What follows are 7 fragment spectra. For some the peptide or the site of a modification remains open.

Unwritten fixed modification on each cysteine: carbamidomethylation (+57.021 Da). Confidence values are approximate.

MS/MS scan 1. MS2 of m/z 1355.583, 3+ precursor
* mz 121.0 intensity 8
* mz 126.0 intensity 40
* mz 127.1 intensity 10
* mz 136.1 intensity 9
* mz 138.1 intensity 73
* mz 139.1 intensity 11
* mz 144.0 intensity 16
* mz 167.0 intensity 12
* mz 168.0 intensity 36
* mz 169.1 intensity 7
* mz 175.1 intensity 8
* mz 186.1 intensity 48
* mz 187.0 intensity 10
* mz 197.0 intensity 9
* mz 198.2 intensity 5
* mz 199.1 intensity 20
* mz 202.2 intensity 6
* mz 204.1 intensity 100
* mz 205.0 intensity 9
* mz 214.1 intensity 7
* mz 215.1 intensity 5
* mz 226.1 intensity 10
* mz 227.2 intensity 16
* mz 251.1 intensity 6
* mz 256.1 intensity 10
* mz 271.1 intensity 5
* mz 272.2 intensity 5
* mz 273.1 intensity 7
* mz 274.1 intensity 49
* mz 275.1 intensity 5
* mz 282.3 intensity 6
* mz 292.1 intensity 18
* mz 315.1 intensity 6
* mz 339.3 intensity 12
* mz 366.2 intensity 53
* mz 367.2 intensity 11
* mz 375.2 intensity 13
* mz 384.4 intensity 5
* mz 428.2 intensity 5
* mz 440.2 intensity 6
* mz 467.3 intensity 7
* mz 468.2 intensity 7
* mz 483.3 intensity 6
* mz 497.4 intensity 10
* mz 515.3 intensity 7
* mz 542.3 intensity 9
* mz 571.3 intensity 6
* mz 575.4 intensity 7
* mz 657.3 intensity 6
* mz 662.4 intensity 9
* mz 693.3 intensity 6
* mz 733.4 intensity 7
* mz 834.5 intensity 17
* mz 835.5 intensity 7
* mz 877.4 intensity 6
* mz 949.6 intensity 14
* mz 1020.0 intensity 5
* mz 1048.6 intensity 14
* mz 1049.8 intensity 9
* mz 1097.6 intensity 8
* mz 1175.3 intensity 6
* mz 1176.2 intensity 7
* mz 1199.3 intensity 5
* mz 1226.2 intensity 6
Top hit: no confident match

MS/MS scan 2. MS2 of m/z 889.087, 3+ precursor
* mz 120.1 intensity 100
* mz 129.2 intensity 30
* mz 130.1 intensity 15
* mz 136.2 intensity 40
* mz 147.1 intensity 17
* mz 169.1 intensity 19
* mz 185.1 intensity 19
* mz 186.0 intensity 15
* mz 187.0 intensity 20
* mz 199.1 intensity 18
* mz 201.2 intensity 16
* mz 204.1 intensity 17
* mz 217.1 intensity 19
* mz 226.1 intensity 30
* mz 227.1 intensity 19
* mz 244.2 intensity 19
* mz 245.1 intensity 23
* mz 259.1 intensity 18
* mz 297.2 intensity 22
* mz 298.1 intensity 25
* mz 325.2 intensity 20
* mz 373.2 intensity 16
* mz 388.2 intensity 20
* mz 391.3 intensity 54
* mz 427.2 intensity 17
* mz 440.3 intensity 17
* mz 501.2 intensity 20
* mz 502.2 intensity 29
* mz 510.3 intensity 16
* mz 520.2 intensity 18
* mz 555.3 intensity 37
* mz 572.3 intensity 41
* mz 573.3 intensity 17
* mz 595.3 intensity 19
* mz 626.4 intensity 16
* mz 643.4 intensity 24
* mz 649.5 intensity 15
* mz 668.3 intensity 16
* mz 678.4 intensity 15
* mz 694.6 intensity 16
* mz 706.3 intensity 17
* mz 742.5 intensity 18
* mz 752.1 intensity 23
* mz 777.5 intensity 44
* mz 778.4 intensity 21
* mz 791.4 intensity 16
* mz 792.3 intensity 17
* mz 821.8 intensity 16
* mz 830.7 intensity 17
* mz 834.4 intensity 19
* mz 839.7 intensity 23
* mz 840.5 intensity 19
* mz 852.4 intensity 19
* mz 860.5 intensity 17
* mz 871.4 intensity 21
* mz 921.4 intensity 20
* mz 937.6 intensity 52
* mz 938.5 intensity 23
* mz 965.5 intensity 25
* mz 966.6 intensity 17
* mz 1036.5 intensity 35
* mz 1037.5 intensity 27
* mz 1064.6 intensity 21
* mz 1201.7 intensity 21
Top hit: KISS(+79.97)LDQLVEGESYVCGSIEPFK
ID confidence: 50%
Next best: KIS(+79.97)SLDQLVEGESYVCGSIEPFK, probability 45%
The doubt is over which residue is modified.
Interpreted peaks (first sequence):
* mz 120.1 intensity 100 <F immonium>
* mz 129.2 intensity 30 <y_1-H2O>
* mz 130.1 intensity 15 <unknown>
* mz 136.2 intensity 40 <Y immonium>
* mz 147.1 intensity 17 <y_1>
* mz 169.1 intensity 19 <unknown>
* mz 185.1 intensity 19 <unknown>
* mz 186.0 intensity 15 <unknown>
* mz 187.0 intensity 20 <unknown>
* mz 199.1 intensity 18 <unknown>
* mz 201.2 intensity 16 <unknown>
* mz 204.1 intensity 17 <unknown>
* mz 217.1 intensity 19 <unknown>
* mz 226.1 intensity 30 <unknown>
* mz 227.1 intensity 19 <unknown>
* mz 244.2 intensity 19 <unknown>
* mz 245.1 intensity 23 <unknown>
* mz 259.1 intensity 18 <unknown>
* mz 297.2 intensity 22 <unknown>
* mz 298.1 intensity 25 <unknown>
* mz 325.2 intensity 20 <unknown>
* mz 373.2 intensity 16 <unknown>
* mz 388.2 intensity 20 <unknown>
* mz 391.3 intensity 54 <y_3>
* mz 427.2 intensity 17 <unknown>
* mz 440.3 intensity 17 <unknown>
* mz 501.2 intensity 20 <unknown>
* mz 502.2 intensity 29 <unknown>
* mz 510.3 intensity 16 <unknown>
* mz 520.2 intensity 18 <y_4>
* mz 555.3 intensity 37 <unknown>
* mz 572.3 intensity 41 <unknown>
* mz 573.3 intensity 17 <unknown>
* mz 595.3 intensity 19 <unknown>
* mz 626.4 intensity 16 <unknown>
* mz 643.4 intensity 24 <unknown>
* mz 649.5 intensity 15 <unknown>
* mz 668.3 intensity 16 <unknown>
* mz 678.4 intensity 15 <unknown>
* mz 694.6 intensity 16 <unknown>
* mz 706.3 intensity 17 <b_6-H2O>
* mz 742.5 intensity 18 <unknown>
* mz 752.1 intensity 23 <unknown>
* mz 777.5 intensity 44 <y_7>
* mz 778.4 intensity 21 <y_7 M+1>
* mz 791.4 intensity 16 <unknown>
* mz 792.3 intensity 17 <unknown>
* mz 821.8 intensity 16 <unknown>
* mz 830.7 intensity 17 <unknown>
* mz 834.4 intensity 19 <unknown>
* mz 839.7 intensity 23 <unknown>
* mz 840.5 intensity 19 <unknown>
* mz 852.4 intensity 19 <b_7>
* mz 860.5 intensity 17 <unknown>
* mz 871.4 intensity 21 <unknown>
* mz 921.4 intensity 20 <unknown>
* mz 937.6 intensity 52 <y_8>
* mz 938.5 intensity 23 <y_8 M+1>
* mz 965.5 intensity 25 <b_8>
* mz 966.6 intensity 17 <unknown>
* mz 1036.5 intensity 35 <y_9>
* mz 1037.5 intensity 27 <y_9 M+1>
* mz 1064.6 intensity 21 <b_9>
* mz 1201.7 intensity 21 <unknown>

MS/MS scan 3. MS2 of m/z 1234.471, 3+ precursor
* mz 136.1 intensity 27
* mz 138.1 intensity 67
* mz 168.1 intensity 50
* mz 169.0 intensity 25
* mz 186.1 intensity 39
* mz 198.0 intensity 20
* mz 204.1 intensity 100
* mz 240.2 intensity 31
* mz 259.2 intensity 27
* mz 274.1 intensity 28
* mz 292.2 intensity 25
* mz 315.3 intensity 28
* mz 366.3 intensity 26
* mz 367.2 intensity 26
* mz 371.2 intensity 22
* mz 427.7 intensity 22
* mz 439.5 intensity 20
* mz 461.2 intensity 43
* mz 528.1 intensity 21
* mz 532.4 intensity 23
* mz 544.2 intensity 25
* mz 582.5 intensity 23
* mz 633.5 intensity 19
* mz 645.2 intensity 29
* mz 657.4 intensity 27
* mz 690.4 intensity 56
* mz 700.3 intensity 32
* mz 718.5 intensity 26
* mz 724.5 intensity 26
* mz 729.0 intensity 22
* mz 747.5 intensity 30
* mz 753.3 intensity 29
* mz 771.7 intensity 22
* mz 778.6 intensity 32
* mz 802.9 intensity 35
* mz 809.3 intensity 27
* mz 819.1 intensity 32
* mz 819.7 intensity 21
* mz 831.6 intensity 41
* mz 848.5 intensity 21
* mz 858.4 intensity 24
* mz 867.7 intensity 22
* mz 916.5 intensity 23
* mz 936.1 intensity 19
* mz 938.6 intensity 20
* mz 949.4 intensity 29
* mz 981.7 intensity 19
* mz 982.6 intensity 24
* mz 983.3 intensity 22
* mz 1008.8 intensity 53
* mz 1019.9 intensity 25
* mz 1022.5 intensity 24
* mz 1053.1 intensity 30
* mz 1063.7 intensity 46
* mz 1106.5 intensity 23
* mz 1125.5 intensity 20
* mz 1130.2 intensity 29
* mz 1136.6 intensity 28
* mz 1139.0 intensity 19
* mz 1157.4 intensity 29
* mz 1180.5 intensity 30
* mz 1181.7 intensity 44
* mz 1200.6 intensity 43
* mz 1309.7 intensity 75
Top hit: no peptide assigned

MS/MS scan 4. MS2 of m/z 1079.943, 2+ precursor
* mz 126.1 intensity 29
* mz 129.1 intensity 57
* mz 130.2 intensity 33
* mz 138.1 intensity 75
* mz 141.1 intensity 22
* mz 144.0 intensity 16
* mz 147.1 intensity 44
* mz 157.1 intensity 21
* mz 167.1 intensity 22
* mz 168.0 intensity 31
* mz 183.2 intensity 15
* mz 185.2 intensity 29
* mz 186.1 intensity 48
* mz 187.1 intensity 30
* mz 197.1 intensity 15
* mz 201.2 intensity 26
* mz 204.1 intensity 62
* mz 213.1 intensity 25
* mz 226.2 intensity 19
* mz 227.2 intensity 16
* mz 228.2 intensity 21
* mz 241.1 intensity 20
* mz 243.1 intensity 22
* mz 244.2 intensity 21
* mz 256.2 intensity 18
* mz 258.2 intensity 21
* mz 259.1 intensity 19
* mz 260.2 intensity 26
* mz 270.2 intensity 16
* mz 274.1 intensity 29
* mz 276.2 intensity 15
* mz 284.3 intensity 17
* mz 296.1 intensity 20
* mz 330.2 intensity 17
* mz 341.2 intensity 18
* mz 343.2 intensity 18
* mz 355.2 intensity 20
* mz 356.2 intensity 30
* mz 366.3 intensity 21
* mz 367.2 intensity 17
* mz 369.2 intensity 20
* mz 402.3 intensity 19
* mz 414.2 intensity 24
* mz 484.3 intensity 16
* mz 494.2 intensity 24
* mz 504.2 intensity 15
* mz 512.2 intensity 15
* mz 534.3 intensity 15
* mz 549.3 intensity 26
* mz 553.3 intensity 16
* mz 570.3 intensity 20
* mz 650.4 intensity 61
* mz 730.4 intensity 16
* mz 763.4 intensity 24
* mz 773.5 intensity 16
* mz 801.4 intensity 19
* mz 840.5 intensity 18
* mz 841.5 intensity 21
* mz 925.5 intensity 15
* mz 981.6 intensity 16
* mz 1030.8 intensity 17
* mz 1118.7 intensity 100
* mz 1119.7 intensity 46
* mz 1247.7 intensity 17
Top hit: GESSASS(+79.97)PEEPEEITCLEK
ID confidence: 45%
Next best: GESS(+79.97)ASSPEEPEEITCLEK, probability 25%; GESSAS(+79.97)SPEEPEEITCLEK, probability 20%
The doubt is over which residue is modified.
Interpreted peaks (first sequence):
* mz 126.1 intensity 29 <unknown>
* mz 129.1 intensity 57 <y_1-H2O>
* mz 130.2 intensity 33 <unknown>
* mz 138.1 intensity 75 <unknown>
* mz 141.1 intensity 22 <unknown>
* mz 144.0 intensity 16 <unknown>
* mz 147.1 intensity 44 <y_1>
* mz 157.1 intensity 21 <unknown>
* mz 167.1 intensity 22 <unknown>
* mz 168.0 intensity 31 <unknown>
* mz 183.2 intensity 15 <unknown>
* mz 185.2 intensity 29 <unknown>
* mz 186.1 intensity 48 <unknown>
* mz 187.1 intensity 30 <b_2>
* mz 197.1 intensity 15 <unknown>
* mz 201.2 intensity 26 <unknown>
* mz 204.1 intensity 62 <unknown>
* mz 213.1 intensity 25 <unknown>
* mz 226.2 intensity 19 <unknown>
* mz 227.2 intensity 16 <unknown>
* mz 228.2 intensity 21 <unknown>
* mz 241.1 intensity 20 <unknown>
* mz 243.1 intensity 22 <unknown>
* mz 244.2 intensity 21 <unknown>
* mz 256.2 intensity 18 <b_3-H2O>
* mz 258.2 intensity 21 <unknown>
* mz 259.1 intensity 19 <unknown>
* mz 260.2 intensity 26 <unknown>
* mz 270.2 intensity 16 <unknown>
* mz 274.1 intensity 29 <b_3>
* mz 276.2 intensity 15 <y_2>
* mz 284.3 intensity 17 <unknown>
* mz 296.1 intensity 20 <unknown>
* mz 330.2 intensity 17 <unknown>
* mz 341.2 intensity 18 <unknown>
* mz 343.2 intensity 18 <b_4-H2O>
* mz 355.2 intensity 20 <unknown>
* mz 356.2 intensity 30 <unknown>
* mz 366.3 intensity 21 <unknown>
* mz 367.2 intensity 17 <unknown>
* mz 369.2 intensity 20 <unknown>
* mz 402.3 intensity 19 <unknown>
* mz 414.2 intensity 24 <b_5-H2O>
* mz 484.3 intensity 16 <unknown>
* mz 494.2 intensity 24 <unknown>
* mz 504.2 intensity 15 <unknown>
* mz 512.2 intensity 15 <unknown>
* mz 534.3 intensity 15 <unknown>
* mz 549.3 intensity 26 <y_4>
* mz 553.3 intensity 16 <unknown>
* mz 570.3 intensity 20 <unknown>
* mz 650.4 intensity 61 <y_5>
* mz 730.4 intensity 16 <unknown>
* mz 763.4 intensity 24 <y_6>
* mz 773.5 intensity 16 <unknown>
* mz 801.4 intensity 19 <unknown>
* mz 840.5 intensity 18 <unknown>
* mz 841.5 intensity 21 <unknown>
* mz 925.5 intensity 15 <unknown>
* mz 981.6 intensity 16 <unknown>
* mz 1030.8 intensity 17 <unknown>
* mz 1118.7 intensity 100 <y_9>
* mz 1119.7 intensity 46 <y_9 M+1>
* mz 1247.7 intensity 17 <y_10>

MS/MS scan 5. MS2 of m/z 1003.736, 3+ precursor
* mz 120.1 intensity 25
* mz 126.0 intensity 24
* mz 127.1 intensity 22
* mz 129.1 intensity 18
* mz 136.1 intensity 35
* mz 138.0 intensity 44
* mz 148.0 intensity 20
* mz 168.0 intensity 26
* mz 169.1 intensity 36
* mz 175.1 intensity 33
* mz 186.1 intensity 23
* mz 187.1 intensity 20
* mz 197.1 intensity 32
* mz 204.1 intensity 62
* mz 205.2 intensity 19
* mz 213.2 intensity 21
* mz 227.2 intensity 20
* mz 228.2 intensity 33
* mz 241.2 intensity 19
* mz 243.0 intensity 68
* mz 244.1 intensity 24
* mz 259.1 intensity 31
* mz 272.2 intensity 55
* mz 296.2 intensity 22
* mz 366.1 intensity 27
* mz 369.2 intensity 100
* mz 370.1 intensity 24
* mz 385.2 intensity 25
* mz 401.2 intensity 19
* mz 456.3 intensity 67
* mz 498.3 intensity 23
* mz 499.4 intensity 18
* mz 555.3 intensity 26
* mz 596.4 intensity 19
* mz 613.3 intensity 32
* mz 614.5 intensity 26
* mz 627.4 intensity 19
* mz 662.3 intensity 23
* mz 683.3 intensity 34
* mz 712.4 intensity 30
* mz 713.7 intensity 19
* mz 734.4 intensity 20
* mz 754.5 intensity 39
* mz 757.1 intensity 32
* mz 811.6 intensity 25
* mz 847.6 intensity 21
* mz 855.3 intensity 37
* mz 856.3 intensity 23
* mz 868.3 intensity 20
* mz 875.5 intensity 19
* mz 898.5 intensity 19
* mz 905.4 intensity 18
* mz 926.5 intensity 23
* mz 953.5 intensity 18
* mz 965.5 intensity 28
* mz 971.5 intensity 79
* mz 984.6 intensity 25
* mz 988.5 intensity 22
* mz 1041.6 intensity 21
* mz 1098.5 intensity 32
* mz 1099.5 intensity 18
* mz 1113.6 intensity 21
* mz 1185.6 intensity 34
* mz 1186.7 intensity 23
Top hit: none found

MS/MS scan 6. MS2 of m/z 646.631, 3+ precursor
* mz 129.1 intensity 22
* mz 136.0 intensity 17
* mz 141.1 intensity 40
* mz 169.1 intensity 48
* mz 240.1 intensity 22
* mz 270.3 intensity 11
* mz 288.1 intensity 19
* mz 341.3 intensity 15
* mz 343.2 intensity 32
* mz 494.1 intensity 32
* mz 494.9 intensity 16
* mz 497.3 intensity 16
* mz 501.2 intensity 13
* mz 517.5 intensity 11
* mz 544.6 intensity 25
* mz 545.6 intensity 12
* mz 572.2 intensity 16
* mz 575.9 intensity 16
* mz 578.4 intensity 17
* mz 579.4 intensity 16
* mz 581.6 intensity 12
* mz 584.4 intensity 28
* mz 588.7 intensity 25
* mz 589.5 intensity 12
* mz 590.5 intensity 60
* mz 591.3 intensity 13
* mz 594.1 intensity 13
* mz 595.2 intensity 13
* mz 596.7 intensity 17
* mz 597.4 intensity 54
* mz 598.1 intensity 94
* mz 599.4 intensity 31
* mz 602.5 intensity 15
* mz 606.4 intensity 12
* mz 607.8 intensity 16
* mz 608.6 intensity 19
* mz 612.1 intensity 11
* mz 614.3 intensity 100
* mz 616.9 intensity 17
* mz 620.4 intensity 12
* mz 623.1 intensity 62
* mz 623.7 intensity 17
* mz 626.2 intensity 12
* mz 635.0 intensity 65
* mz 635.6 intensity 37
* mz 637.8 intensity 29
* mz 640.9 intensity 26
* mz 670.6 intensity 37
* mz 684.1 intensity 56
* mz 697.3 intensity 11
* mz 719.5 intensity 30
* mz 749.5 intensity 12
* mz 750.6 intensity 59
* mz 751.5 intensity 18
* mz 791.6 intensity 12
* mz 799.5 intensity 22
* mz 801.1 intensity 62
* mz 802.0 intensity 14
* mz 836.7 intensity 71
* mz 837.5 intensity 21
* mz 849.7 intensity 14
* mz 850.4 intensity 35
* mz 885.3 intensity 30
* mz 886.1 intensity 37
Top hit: APATCAPPRPAGSGHS(+79.97)PAR
ID confidence: 95%
Interpreted peaks:
* mz 129.1 intensity 22 <unknown>
* mz 136.0 intensity 17 <unknown>
* mz 141.1 intensity 40 <a_2>
* mz 169.1 intensity 48 <b_2>
* mz 240.1 intensity 22 <b_3>
* mz 270.3 intensity 11 <unknown>
* mz 288.1 intensity 19 <unknown>
* mz 341.3 intensity 15 <b_4>
* mz 343.2 intensity 32 <y_3>
* mz 494.1 intensity 32 <unknown>
* mz 494.9 intensity 16 <unknown>
* mz 497.3 intensity 16 <unknown>
* mz 501.2 intensity 13 <b_5>
* mz 517.5 intensity 11 <unknown>
* mz 544.6 intensity 25 <unknown>
* mz 545.6 intensity 12 <unknown>
* mz 572.2 intensity 16 <b_6>
* mz 575.9 intensity 16 <unknown>
* mz 578.4 intensity 17 <unknown>
* mz 579.4 intensity 16 <unknown>
* mz 581.6 intensity 12 <unknown>
* mz 584.4 intensity 28 <unknown>
* mz 588.7 intensity 25 <unknown>
* mz 589.5 intensity 12 <unknown>
* mz 590.5 intensity 60 <unknown>
* mz 591.3 intensity 13 <unknown>
* mz 594.1 intensity 13 <unknown>
* mz 595.2 intensity 13 <unknown>
* mz 596.7 intensity 17 <unknown>
* mz 597.4 intensity 54 <unknown>
* mz 598.1 intensity 94 <unknown>
* mz 599.4 intensity 31 <unknown>
* mz 602.5 intensity 15 <unknown>
* mz 606.4 intensity 12 <y_6-H3PO4>
* mz 607.8 intensity 16 <unknown>
* mz 608.6 intensity 19 <unknown>
* mz 612.1 intensity 11 <unknown>
* mz 614.3 intensity 100 <precursor-H3PO4+++>
* mz 616.9 intensity 17 <unknown>
* mz 620.4 intensity 12 <unknown>
* mz 623.1 intensity 62 <y_18+++>
* mz 623.7 intensity 17 <unknown>
* mz 626.2 intensity 12 <unknown>
* mz 635.0 intensity 65 <unknown>
* mz 635.6 intensity 37 <y_12++>
* mz 637.8 intensity 29 <unknown>
* mz 640.9 intensity 26 <precursor-H2O+++>
* mz 670.6 intensity 37 <y_14-H3PO4++>
* mz 684.1 intensity 56 <y_13++>
* mz 697.3 intensity 11 <unknown>
* mz 719.5 intensity 30 <y_14++>
* mz 749.5 intensity 12 <b_16-H3PO4++>
* mz 750.6 intensity 59 <y_15-H3PO4++ or y_8-H3PO4>
* mz 751.5 intensity 18 <unknown>
* mz 791.6 intensity 12 <unknown>
* mz 799.5 intensity 22 <y_15++>
* mz 801.1 intensity 62 <y_16-H3PO4++>
* mz 802.0 intensity 14 <unknown>
* mz 836.7 intensity 71 <y_17-H3PO4++>
* mz 837.5 intensity 21 <unknown>
* mz 849.7 intensity 14 <unknown>
* mz 850.4 intensity 35 <unknown>
* mz 885.3 intensity 30 <y_17++ or y_18-H3PO4++>
* mz 886.1 intensity 37 <unknown>

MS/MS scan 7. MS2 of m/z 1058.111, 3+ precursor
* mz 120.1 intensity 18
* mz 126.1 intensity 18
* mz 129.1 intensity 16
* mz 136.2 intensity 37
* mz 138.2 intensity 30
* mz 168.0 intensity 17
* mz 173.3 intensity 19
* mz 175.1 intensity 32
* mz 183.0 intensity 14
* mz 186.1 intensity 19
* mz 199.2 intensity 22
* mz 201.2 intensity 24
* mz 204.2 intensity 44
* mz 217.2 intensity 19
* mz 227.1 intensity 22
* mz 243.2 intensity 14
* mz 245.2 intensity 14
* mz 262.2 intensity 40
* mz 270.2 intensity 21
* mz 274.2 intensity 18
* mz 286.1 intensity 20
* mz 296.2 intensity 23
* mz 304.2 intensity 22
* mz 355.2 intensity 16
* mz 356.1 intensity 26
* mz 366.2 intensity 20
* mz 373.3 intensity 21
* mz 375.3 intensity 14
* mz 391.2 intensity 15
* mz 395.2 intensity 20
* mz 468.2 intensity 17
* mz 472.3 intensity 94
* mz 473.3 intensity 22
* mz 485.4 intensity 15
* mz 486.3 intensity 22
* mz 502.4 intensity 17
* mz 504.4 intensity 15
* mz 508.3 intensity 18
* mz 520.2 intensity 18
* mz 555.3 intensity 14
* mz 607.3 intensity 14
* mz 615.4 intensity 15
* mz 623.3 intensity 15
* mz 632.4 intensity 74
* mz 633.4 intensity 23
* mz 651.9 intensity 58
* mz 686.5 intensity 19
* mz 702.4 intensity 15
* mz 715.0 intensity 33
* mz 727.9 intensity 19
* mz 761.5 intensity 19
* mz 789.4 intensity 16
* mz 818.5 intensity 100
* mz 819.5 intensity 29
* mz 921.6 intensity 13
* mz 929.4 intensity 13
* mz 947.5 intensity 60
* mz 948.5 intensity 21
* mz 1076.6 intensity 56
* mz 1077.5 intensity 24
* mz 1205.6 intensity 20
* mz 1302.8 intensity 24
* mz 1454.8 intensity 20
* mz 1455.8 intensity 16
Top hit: ISSESFSSLGSDYLETS(+79.97)PEEEGECPLSR
ID confidence: 30%
Next best: ISSESFSS(+79.97)LGSDYLETSPEEEGECPLSR, probability 20%; ISSESFS(+79.97)SLGSDYLETSPEEEGECPLSR, probability 10%; ISSESFSSLGS(+79.97)DYLETSPEEEGECPLSR, probability 10%; another sequence or form, probability 30%
The doubt is over which residue is modified.
Interpreted peaks (first sequence):
* mz 120.1 intensity 18 <F immonium>
* mz 126.1 intensity 18 <unknown>
* mz 129.1 intensity 16 <unknown>
* mz 136.2 intensity 37 <Y immonium>
* mz 138.2 intensity 30 <unknown>
* mz 168.0 intensity 17 <unknown>
* mz 173.3 intensity 19 <a_2>
* mz 175.1 intensity 32 <y_1>
* mz 183.0 intensity 14 <unknown>
* mz 186.1 intensity 19 <unknown>
* mz 199.2 intensity 22 <unknown>
* mz 201.2 intensity 24 <b_2>
* mz 204.2 intensity 44 <unknown>
* mz 217.2 intensity 19 <unknown>
* mz 227.1 intensity 22 <unknown>
* mz 243.2 intensity 14 <unknown>
* mz 245.2 intensity 14 <y_2-NH3>
* mz 262.2 intensity 40 <y_2>
* mz 270.2 intensity 21 <b_3-H2O>
* mz 274.2 intensity 18 <unknown>
* mz 286.1 intensity 20 <unknown>
* mz 296.2 intensity 23 <unknown>
* mz 304.2 intensity 22 <unknown>
* mz 355.2 intensity 16 <unknown>
* mz 356.1 intensity 26 <unknown>
* mz 366.2 intensity 20 <unknown>
* mz 373.3 intensity 21 <unknown>
* mz 375.3 intensity 14 <y_3>
* mz 391.2 intensity 15 <unknown>
* mz 395.2 intensity 20 <unknown>
* mz 468.2 intensity 17 <unknown>
* mz 472.3 intensity 94 <y_4>
* mz 473.3 intensity 22 <y_4 M+1>
* mz 485.4 intensity 15 <unknown>
* mz 486.3 intensity 22 <b_5-H2O>
* mz 502.4 intensity 17 <unknown>
* mz 504.4 intensity 15 <b_5>
* mz 508.3 intensity 18 <unknown>
* mz 520.2 intensity 18 <unknown>
* mz 555.3 intensity 14 <unknown>
* mz 607.3 intensity 14 <unknown>
* mz 615.4 intensity 15 <y_5-NH3>
* mz 623.3 intensity 15 <unknown>
* mz 632.4 intensity 74 <y_5>
* mz 633.4 intensity 23 <unknown>
* mz 651.9 intensity 58 <y_11++>
* mz 686.5 intensity 19 <y_12-H3PO4++>
* mz 702.4 intensity 15 <unknown>
* mz 715.0 intensity 33 <unknown>
* mz 727.9 intensity 19 <unknown>
* mz 761.5 intensity 19 <y_6>
* mz 789.4 intensity 16 <unknown>
* mz 818.5 intensity 100 <y_7>
* mz 819.5 intensity 29 <y_7 M+1>
* mz 921.6 intensity 13 <unknown>
* mz 929.4 intensity 13 <y_8-H2O>
* mz 947.5 intensity 60 <y_8>
* mz 948.5 intensity 21 <y_8 M+1>
* mz 1076.6 intensity 56 <y_9>
* mz 1077.5 intensity 24 <y_9 M+1>
* mz 1205.6 intensity 20 <y_10>
* mz 1302.8 intensity 24 <unknown>
* mz 1454.8 intensity 20 <unknown>
* mz 1455.8 intensity 16 <unknown>

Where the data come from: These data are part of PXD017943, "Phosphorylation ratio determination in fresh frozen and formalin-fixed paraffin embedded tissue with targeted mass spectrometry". Sample: Homo sapiens. Acquisition was done on Orbitrap Fusion Lumos. Fragment m/z values are accurate only to about 0.5.